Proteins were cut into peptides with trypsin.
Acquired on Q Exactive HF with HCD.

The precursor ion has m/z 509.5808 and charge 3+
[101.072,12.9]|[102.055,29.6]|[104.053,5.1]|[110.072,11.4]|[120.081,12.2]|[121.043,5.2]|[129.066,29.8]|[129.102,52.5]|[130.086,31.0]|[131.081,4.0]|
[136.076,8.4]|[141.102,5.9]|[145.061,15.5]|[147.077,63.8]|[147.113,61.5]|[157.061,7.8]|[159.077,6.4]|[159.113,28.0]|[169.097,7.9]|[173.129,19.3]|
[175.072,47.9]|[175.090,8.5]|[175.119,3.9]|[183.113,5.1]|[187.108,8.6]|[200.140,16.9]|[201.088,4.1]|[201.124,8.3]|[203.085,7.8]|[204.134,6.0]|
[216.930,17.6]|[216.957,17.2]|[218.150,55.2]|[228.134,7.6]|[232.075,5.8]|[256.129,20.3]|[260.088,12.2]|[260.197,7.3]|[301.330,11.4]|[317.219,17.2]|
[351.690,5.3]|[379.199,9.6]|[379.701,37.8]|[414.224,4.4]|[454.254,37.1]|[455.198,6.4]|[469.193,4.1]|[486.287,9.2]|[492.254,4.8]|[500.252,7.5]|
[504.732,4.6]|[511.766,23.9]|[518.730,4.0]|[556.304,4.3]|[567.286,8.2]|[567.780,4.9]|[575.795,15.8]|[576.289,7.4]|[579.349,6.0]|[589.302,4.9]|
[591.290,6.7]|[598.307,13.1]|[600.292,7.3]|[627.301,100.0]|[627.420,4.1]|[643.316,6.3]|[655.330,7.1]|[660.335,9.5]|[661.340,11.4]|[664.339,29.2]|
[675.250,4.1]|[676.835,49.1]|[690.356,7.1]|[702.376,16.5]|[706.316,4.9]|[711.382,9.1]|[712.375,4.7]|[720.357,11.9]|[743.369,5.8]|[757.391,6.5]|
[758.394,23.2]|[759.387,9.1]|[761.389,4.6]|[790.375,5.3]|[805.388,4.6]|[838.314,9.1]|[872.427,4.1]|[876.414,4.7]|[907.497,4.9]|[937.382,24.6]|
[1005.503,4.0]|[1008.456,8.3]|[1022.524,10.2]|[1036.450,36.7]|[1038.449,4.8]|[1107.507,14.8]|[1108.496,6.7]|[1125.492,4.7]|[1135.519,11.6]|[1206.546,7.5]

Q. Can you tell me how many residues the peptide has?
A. 14 residues.

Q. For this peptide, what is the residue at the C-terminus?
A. Residue: lysine (K).

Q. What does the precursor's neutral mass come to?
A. Evaluating 3 × (m/z − 1.00728) gives 1525.721 Da.

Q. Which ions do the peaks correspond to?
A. y(1) +K 147.11, y(2) +A 218.15, y(3) +V 317.22, y(3) 2+ 159.11, y(5) +YV 579.35, y(8) +GRD 907.50, y(8) 2+ 454.25, y(9) +N(+0.98) 1022.52, y(9) 2+ 511.77, y(10) 2+ +Q 575.80, y(11) 2+ +C 627.30, y(12) 2+ +V 676.84, y(13) 2+ +S 720.36, b(2) +SS 175.07, y(1)-H2O 129.10, y(1)-NH3 130.09, y(2)-H2O 200.14, y(2)-NH3 201.12, y(9)-NH3 1005.50, y(10)-NH3 2+ 567.29, b(2)-H2O 157.06, b(3)-H2O 256.13, a(2) 147.08, SV-H2O internal 169.10, VC-CO internal 175.09, SV internal 187.11, VC internal 203.09, CQ internal 232.08, imm Q 101.07, imm Y 136.08

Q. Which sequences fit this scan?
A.
* SSVCQN(+0.98)GRDYVVAK: 99%

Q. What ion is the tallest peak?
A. Ion y(11) 2+ is the peak at m/z 627.301: the last 11 residues (CQNGRDYVVAK), charge 2+.